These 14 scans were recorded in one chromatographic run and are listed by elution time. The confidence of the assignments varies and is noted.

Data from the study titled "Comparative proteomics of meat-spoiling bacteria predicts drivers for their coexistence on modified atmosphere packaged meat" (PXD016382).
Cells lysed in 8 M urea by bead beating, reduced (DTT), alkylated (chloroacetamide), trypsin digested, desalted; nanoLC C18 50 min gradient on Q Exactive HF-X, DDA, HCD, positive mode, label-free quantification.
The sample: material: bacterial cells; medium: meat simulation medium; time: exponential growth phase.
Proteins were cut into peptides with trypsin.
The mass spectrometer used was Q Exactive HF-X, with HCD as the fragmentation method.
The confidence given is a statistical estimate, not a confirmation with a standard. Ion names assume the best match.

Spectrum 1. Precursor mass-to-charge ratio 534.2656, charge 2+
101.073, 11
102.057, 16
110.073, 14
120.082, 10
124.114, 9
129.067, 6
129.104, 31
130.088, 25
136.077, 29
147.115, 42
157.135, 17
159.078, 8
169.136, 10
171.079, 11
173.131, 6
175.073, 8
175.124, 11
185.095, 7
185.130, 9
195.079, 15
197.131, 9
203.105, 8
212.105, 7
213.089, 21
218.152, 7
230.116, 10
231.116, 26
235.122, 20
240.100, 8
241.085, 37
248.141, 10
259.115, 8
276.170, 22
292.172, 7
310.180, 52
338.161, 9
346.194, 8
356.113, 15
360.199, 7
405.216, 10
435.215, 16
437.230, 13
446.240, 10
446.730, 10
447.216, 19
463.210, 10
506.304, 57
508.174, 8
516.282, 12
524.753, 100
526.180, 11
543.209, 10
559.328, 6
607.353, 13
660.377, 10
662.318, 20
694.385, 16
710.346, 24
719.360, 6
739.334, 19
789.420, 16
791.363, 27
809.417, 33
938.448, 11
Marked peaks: y1 +K at 147.115, y2 +Y at 310.180, y4 +PV at 506.304, y5 +T at 607.353, y6 +S at 694.385, y7 +D at 809.417, y1-H2O at 129.104, y1-NH3 at 130.088, b2-H2O at 240.100, b2-NH3 at 241.085, b3-NH3 at 356.113, b5-H2O at 543.209, b7-H2O at 739.334, a1 at 101.073, a2 at 230.116, p-H2O 2+ at 524.753, int(PV-CO) at 169.136, int(PV) at 197.131, int(PVY) at 360.199, immonium E at 102.057, immonium Y at 136.077
Proposed peptide: QEDSTPVYK at M+1
Chance of being right: 99%
Chemical formula: C46H71N11O18; Protein: Beta-glucoside-specific PTS transporter subunit IIABC (KIJ07_00775, A0ABS7V0S7)

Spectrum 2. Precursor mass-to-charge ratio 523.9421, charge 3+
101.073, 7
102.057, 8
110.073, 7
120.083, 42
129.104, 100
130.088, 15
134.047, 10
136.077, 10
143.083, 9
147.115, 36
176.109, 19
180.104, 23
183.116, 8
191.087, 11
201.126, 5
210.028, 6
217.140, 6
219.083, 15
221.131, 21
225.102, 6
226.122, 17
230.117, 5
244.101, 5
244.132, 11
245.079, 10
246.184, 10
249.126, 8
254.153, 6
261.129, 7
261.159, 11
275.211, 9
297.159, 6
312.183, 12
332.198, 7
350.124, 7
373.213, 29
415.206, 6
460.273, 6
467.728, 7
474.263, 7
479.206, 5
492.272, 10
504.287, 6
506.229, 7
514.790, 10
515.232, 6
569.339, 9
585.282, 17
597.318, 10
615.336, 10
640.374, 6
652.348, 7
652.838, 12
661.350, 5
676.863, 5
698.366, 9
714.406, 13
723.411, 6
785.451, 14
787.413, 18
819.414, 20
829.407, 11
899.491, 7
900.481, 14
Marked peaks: y1 +K at 147.115, y2 +K at 275.211, y9 2+ at 504.287, y11 2+ +AD at 597.318, y12 2+ +Q at 661.350, b2 +FT at 249.126, y1-H2O at 129.104, y1-NH3 at 130.088, y3-NH3 at 373.213, y12-H2O 2+ at 652.348, y12-NH3 2+ at 652.838, a2 at 221.131, int(DKFN[Deamidated]) at 506.229, immonium Q at 101.073, immonium F at 120.083
Proposed peptide: FTQADGAVDKFN[Deamidated]KK
Chance of being right: 65%

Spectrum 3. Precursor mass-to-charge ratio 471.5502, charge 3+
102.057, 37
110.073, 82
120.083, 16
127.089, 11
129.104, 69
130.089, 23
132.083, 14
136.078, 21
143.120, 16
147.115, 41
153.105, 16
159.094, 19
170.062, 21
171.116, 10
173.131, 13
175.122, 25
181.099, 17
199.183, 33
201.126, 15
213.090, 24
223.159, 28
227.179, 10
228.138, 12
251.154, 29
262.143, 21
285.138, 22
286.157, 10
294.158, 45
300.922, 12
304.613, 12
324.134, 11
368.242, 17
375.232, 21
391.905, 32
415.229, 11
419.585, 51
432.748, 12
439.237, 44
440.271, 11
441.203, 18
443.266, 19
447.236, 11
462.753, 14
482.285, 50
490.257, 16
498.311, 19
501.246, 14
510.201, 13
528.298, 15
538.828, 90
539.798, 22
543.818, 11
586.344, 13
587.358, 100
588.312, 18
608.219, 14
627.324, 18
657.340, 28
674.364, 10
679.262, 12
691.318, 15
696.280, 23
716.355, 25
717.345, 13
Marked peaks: y1 +K at 147.115, y2 +D at 262.143, y3 +I at 375.232, y4 +D at 490.257, y5 2+ +P at 294.158, y6 +E at 716.355, b6 at 696.280, y1-H2O at 129.104, y1-NH3 at 130.089, b9-H2O 2+ at 510.201, immonium E at 102.057, immonium H at 110.073, immonium W at 159.094
Proposed peptide: WEHGDAEPDIDK at M+1
Chance of being right: 99%
Chemical formula: C61H86N16O23

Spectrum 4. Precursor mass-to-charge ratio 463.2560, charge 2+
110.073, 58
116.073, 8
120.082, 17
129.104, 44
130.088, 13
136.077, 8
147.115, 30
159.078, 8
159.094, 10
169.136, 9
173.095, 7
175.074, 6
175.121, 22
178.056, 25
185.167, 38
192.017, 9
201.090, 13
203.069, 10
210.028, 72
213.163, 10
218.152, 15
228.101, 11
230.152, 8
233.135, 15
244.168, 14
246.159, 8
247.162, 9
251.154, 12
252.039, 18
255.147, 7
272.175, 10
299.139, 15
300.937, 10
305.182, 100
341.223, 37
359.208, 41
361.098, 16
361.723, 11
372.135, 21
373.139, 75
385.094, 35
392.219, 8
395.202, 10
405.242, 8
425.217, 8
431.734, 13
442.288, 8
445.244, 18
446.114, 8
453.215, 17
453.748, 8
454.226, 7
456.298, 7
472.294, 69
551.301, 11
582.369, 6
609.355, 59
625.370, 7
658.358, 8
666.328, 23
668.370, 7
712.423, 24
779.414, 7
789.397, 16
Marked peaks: y1 +R at 175.121, y2 +P at 272.175, y3 +S at 359.208, y4 +L at 472.294, y5 +H at 609.355, y5 2+ at 305.182, y6 2+ +I at 361.723, y7 2+ +S at 405.242, b2 +DS at 203.069, b4 +IH at 453.215, y2-NH3 at 255.147, a2 at 175.074, a4 at 425.217, p-H2O 2+ at 453.748, immonium H at 110.073
Proposed peptide: DSIHLSPR at M+1
Chance of being right: 99%
Chemical formula: C39H65N13O13

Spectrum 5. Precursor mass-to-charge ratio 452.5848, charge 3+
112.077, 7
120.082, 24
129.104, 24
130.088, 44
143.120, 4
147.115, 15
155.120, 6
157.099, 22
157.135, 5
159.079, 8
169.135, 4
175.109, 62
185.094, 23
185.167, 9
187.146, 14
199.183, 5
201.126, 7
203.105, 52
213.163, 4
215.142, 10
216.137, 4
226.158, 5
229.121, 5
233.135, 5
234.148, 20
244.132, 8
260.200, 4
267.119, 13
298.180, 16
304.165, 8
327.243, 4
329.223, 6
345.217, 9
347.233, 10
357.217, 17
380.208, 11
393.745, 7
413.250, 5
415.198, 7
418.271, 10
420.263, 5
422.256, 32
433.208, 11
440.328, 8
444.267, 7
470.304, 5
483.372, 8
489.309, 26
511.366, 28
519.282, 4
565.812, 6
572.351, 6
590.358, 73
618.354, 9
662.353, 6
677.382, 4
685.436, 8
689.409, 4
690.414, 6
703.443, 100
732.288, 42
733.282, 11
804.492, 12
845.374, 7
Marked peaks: y2 +ER at 304.165, y3 +E at 433.208, y6 +D[Dehydrated]SD at 732.288, y7 +I at 845.374, b3 +KVV at 327.243, b4 +L at 440.328, b5 +A at 511.366, y3-H2O at 415.198, b3-H2O 2+ at 155.120, a5 at 483.372
Proposed peptide: KVVLAID[Dehydrated]SDEER
Chance of being right: 15%
Runners-up: KVVLAIDS[Dehydrated]DEER (10%); KVVLAIDSD[Dehydrated]EER (10%)

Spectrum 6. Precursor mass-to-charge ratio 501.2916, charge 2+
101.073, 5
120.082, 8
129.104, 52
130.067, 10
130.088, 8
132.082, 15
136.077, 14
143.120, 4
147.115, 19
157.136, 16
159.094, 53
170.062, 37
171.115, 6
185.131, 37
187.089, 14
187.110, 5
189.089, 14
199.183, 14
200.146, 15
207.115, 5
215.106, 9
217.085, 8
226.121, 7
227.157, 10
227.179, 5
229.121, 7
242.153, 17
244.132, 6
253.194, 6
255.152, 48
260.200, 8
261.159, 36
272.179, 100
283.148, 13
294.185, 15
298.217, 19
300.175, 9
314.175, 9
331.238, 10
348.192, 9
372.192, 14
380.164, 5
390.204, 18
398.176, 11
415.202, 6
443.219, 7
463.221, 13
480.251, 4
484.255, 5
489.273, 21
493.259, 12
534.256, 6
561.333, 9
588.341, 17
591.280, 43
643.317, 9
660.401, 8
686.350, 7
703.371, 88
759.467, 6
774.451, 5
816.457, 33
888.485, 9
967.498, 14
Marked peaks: y1 +K at 147.115, y4 +GSG at 348.192, y5 +N[Deamidated] at 463.221, y6 +A at 534.256, y7 +G at 591.280, y10 +ALL at 888.485, b2 +IA at 185.131, b3 +L at 298.217, y1-H2O at 129.104, y1-NH3 at 130.088, y2-NH3 at 187.110, y8-H2O at 686.350, a2 at 157.136
Proposed peptide: IALLGAN[Deamidated]GSGK
Chance of being right: 98%
Chemical formula: C43H76N12O15

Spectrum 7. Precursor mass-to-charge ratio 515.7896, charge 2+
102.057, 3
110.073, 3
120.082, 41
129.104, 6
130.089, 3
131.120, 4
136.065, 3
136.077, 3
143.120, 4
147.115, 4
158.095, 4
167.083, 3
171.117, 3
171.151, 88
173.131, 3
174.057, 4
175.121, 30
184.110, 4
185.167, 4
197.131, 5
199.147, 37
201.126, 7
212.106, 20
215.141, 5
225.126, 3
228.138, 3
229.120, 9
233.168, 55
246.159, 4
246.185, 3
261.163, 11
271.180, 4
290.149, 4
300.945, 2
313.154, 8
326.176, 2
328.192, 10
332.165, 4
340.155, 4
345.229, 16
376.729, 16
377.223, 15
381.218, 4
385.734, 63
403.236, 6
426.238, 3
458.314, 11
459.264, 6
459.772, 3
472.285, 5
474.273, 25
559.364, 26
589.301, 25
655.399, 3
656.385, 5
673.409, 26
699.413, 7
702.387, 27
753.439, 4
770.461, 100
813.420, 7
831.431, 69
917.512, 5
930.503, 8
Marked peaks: y1 +R at 175.121, y2 +D at 290.149, y3 +L at 403.236, y4 +A at 474.273, y5 +D at 589.301, y6 +L at 702.387, y7 +E at 831.431, y8 +V at 930.503, b2 +VV at 199.147, b3 +E at 328.192, y1-NH3 at 158.095, y7-H2O at 813.420, a2 at 171.151, immonium E at 102.057
Proposed peptide: VVELDALDR at M+1
Chance of being right: 99%
Chemical formula: C44H76N12O16; Protein: Ribonuclease HIII (rnhC, A0AB35FXJ4)

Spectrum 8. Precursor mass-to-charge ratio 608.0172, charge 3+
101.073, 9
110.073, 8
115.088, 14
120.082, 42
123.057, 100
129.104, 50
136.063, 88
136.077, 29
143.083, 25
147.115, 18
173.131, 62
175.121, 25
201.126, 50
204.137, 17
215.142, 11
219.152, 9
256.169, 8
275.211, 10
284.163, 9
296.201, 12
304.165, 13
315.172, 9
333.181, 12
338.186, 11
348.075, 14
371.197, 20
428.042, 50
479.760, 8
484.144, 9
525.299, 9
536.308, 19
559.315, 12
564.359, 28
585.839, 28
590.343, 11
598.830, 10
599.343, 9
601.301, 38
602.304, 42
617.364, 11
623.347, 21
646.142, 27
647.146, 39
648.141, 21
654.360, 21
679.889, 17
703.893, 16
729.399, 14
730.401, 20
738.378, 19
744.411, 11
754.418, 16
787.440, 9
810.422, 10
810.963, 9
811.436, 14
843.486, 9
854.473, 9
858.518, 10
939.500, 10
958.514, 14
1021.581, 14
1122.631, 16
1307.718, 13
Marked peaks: y1 +K at 147.115, y2 +K at 275.211, y5 +NDI at 617.364, y7 +QL at 858.518, y8 +Y at 1021.581, y9 +T at 1122.631, y11 +GQ at 1307.718, y11 2+ at 654.360, y12 2+ +V at 703.893, y13 2+ +T at 754.418, y14 2+ +L at 810.963, y15 2+ +S at 854.473, b2 +LS at 201.126, y1-H2O at 129.104, b3-H2O at 296.201, a2 at 173.131, immonium Q at 101.073, immonium Y at 136.077
Proposed peptide: LSLTVGQTYQLNDIKK at M+1
Chance of being right: 99%
Chemical formula: C81H137N21O26

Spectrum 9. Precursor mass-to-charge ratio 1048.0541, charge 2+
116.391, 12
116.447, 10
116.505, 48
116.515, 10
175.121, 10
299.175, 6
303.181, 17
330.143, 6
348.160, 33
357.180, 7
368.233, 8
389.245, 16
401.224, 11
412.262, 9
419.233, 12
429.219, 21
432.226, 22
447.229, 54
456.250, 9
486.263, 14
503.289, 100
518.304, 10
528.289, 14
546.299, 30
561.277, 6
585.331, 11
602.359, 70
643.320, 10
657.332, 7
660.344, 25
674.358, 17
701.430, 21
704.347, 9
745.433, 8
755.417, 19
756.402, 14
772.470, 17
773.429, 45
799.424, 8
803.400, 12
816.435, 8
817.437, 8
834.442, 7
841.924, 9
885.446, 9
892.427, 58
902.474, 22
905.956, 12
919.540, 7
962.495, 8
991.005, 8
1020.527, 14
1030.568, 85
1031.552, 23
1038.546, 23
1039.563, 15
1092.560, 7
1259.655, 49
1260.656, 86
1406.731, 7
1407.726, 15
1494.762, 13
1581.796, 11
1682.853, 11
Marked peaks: y1 +R at 175.121, y2 +Q at 303.181, y3 +E at 432.226, y7 at 892.427, y8 +K at 1020.527, y11 +PAA at 1259.655, y12 +F at 1406.731, b4 at 412.262, b8 at 834.442, b8-H2O at 816.435, p-NH3 2+ at 1038.546, b8-H2O M+1 at 817.437, y11 M+1 at 1260.656, y12 M+1 at 1407.726
Proposed peptide: IGIQTSSFPAAKPFTDEQR at M+2
Chance of being right: 90%
Chemical formula: C93H145N25O30

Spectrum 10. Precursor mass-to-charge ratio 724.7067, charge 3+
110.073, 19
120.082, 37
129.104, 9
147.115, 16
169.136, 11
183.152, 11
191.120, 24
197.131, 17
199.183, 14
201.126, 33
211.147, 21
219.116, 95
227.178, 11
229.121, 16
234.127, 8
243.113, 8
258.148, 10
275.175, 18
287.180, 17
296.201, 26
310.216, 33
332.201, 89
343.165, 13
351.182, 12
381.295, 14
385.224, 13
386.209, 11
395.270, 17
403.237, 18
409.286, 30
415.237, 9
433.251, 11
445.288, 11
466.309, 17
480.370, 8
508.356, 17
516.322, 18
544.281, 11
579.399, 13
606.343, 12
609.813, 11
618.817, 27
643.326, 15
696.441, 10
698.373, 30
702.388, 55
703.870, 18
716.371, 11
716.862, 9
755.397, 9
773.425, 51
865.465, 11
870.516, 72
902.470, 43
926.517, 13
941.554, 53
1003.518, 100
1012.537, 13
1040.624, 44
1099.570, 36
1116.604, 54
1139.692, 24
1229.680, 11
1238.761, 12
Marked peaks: y1 +K at 147.115, y7 at 643.326, y10 +ALV at 926.517, y15 2+ at 698.373, y16 2+ +N at 755.397, b2 +DL at 229.121, b3 +N at 343.165, y1-H2O at 129.104, a2 at 201.126, immonium H at 110.073, immonium F at 120.082
Proposed peptide: DLNFTANPGDTVALVGHTGSGK at M+1
Chance of being right: 90%
Chemical formula: C93H147N27O33; Protein: ABC transporter ATP-binding protein (KIJ07_01255, A0ABS7V247)

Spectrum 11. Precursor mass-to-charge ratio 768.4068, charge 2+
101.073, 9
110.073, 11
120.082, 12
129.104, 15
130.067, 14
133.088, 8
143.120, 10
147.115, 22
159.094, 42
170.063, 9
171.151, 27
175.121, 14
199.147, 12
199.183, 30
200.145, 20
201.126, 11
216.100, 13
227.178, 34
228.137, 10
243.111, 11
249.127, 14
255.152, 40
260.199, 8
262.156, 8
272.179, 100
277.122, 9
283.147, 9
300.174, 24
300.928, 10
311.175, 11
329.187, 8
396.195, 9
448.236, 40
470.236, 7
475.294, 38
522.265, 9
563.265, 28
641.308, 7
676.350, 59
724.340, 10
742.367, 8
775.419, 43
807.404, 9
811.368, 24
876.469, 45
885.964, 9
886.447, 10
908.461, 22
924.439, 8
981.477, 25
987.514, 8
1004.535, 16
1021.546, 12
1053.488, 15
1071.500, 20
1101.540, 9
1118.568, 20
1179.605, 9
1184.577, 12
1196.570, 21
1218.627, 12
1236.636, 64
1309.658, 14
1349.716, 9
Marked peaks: y1 +K at 147.115, y2 +I at 260.199, y4 +NT at 475.294, y6 +NW[Dioxidation] at 807.404, y7 +T at 908.461, y8 +L at 1021.546, y10 +GT at 1179.605, y11 +G at 1236.636, y12 +L at 1349.716, b2 +WL at 300.174, y1-H2O at 129.104, y5-NH3 at 676.350, y8-NH3 at 1004.535, y11-H2O at 1218.627, a2 at 272.179, int(GGT) at 216.100, int(LGG) at 228.137, int(LTN-H2O) at 311.175, int(LTN) at 329.187, immonium W at 159.094
Proposed peptide: WLGGTLTNW[Dioxidation]NTIK
Chance of being right: 60%

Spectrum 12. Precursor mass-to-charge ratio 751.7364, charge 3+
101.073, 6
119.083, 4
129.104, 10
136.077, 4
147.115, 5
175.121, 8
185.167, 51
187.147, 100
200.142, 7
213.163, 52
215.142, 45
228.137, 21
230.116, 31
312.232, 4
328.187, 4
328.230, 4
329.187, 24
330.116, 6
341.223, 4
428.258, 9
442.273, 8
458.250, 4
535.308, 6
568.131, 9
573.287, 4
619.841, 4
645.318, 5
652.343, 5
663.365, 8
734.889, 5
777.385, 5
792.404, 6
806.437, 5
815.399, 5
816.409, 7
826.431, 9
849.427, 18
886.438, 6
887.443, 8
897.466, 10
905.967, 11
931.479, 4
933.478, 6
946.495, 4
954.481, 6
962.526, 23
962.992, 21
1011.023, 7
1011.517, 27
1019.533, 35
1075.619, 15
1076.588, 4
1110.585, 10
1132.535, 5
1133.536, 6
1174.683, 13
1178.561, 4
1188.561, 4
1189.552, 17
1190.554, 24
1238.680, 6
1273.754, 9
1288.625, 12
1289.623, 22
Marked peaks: y1 +R at 175.121, y4 +NFV at 535.308, y5 +Q at 663.365, y6 +Y at 826.431, y7 +A at 897.466, y8 +N at 1011.517, y9 +V at 1110.585, y10 +K at 1238.680, y10 2+ at 619.841, y12 2+ +TE at 734.889, y13 2+ +D at 792.404, y14 2+ +N at 849.427, y15 2+ +L at 905.967, y16 2+ +N at 962.992, y17 2+ +L at 1019.533, b2 +TI at 215.142, b3 +L at 328.230, b4 +N at 442.273, y16-NH3 2+ at 954.481, y17-NH3 2+ at 1011.023, a2 at 187.147, int(LN-CO) at 200.142, int(LN) at 228.137, int(ILN) at 341.223, immonium Q at 101.073, immonium Y at 136.077
Proposed peptide: TILNLNDTEKVNAYQNFVR at M+1
Chance of being right: 99%
Chemical formula: C99H158N28O32; Protein: Peptidoglycan bridge formation glycyltransferase FemA/FemB family protein (KII88_08975, A0AB35G1I1)

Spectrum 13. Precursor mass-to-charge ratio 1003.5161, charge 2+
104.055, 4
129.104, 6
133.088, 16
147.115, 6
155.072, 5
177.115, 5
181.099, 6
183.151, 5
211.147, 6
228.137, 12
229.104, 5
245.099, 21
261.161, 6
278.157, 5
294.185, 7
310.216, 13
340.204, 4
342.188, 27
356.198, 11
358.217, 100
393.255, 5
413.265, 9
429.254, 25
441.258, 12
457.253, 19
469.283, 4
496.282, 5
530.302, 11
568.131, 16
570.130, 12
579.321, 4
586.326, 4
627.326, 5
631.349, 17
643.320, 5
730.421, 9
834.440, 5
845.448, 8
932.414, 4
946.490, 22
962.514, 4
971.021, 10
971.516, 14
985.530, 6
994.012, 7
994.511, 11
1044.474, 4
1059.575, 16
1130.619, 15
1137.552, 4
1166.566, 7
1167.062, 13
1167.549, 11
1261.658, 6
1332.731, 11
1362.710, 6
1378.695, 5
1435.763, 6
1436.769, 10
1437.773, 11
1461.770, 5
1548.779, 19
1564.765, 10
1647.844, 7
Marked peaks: y1 +K at 147.115, y3 +GG at 261.161, y4 +P at 358.217, y5 +A at 429.254, y6 +T at 530.302, y7 +T at 631.349, y8 +V at 730.421, y9 +D at 845.448, y10 +T at 946.490, y11 +L at 1059.575, y12 +A at 1130.619, y13 +M at 1261.658, y14 +T at 1362.710, y16 +GE at 1548.779, y17 +V at 1647.844, b2 +M[Oxidation]P at 245.099, b4 +LV at 457.253, b6 +GE at 643.320, y1-H2O at 129.104, y4-H2O at 340.204, b2-CH4SO at 181.099, b3-CH4SO at 294.185, b4-CH4SO at 393.255, b6-CH4SO at 579.321, p-CH4SO 2+ at 971.021, p-H2O 2+ at 994.012, p-NH3 2+ at 994.511, int(PLV) at 310.216, int(PLVGE) at 496.282, immonium M at 104.055, p-CH4SO 2+ M+1 at 971.516
Proposed peptide: M[Oxidation]PLVGETMALTDVTTAPGGK at M+1
Chance of being right: 95%
Chemical formula: C85H145N21O30S2

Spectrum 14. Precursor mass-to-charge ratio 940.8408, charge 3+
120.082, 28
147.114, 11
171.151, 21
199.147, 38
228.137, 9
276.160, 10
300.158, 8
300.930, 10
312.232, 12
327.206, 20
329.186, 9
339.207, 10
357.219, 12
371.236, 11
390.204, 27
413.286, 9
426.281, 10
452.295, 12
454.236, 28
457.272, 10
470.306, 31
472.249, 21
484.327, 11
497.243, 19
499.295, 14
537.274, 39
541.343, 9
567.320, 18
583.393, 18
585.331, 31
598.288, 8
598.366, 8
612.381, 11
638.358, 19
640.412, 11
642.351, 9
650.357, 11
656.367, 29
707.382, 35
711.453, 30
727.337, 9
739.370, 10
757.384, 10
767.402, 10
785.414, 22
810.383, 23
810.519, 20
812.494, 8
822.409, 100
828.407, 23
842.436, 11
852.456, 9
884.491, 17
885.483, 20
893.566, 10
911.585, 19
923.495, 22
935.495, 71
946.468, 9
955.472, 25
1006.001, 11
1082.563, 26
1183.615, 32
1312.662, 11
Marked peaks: y1 +K at 147.114, y2 +E at 276.160, y3 +N at 390.204, y4 +F at 537.274, y5 +I at 650.357, y6 +G at 707.382, y7 +N[Deamidated] at 822.409, y8 +L at 935.495, y9 +F at 1082.563, y10 +T at 1183.615, y11 +E at 1312.662, y17 2+ at 955.472, y18 2+ +T at 1006.001, b2 +VV at 199.147, b3 +I at 312.232, b5 +TG at 470.306, b6 +L at 583.393, b7 +G at 640.412, b8 +A at 711.453, b9 +V at 810.519, y17-H2O 2+ at 946.468, b5-H2O at 452.295, b10-H2O at 893.566, a2 at 171.151, int(GLG) at 228.137, int(TGLG) at 329.186, int(VITG) at 371.236, int(PLGND) at 497.243, int(PLGNDT) at 598.288, immonium F at 120.082
Proposed peptide: VVITGLGAVTPLGNDTETFLN[Deamidated]GIFNEK
Chance of being right: 99%
Chemical formula: C127H202N30O42